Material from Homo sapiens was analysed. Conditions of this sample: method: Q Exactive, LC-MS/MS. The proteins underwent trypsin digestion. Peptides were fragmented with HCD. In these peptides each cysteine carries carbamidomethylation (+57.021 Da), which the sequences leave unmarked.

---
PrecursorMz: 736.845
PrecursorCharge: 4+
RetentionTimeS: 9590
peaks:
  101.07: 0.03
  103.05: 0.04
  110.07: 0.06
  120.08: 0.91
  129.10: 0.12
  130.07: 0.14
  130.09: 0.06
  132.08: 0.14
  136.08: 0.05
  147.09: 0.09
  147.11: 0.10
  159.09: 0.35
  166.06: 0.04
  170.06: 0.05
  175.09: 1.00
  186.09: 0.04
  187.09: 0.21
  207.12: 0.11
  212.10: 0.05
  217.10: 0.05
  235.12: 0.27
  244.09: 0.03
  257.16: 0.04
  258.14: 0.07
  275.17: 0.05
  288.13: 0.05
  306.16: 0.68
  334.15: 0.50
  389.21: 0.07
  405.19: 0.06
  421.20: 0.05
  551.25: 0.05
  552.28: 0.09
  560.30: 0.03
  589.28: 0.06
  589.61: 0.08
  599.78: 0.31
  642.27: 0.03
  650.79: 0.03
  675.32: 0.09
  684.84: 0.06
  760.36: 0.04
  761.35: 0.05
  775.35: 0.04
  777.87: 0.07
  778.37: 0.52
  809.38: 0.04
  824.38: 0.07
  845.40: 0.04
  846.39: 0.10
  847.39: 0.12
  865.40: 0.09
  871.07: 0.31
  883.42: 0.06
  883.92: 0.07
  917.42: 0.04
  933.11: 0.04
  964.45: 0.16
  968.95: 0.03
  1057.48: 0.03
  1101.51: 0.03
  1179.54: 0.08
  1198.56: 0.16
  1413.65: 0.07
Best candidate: FWANFARN[Deamidated]GNPNGEGLPHWPEYNQK
Estimated confidence: 80%
Close rivals: FWAN[Deamidated]FARNGNPNGEGLPHWPEYNQK (10%); FWANFARNGN[Deamidated]PNGEGLPHWPEYNQK (5%)
The peaks do not settle the modification site.
Protein match: Liver carboxylesterase 1 (CES1, P23141) | Position in protein: 499-523 | Species: Homo sapiens | Precursor neutral mass: 2943.351 Da
Identified fragments (top candidate): immonium Q at 101.07 | immonium H at 110.07 | immonium F at 120.08 | y1-H2O at 129.10 | y1-NH3 at 130.09 | immonium Y at 136.08 | y1 at 147.11 | immonium W at 159.09 | int AN at 186.09 | int PH-CO at 207.12 | int NP at 212.10 | int PH at 235.12 | int GEG at 244.09 | y2-H2O at 257.16 | y2-NH3 at 258.14 | y2 at 275.17 | a2 at 306.16 | b2 at 334.15 | y3 at 389.21 | b3 at 405.19 | int PHW at 421.20 | y8^2 at 551.25 | y4 at 552.28 | y15^3 at 589.28 | y15^3 M+1 at 589.61 | y9^2 at 599.78 | y11^2 at 684.84 | y20^3 at 760.36 | y6-NH3 at 761.35 | y13^2 at 777.87 | y6 at 778.37 | y21^3 at 809.38 | y22^3 at 847.39 | y23^3 at 871.07 | y15^2 at 883.42 | y15^2 M+1 at 883.92 | y24^3 at 933.11 | y7 at 964.45 | y17^2 at 968.95 | y8 at 1101.51 | b10 at 1179.54 | y9 at 1198.56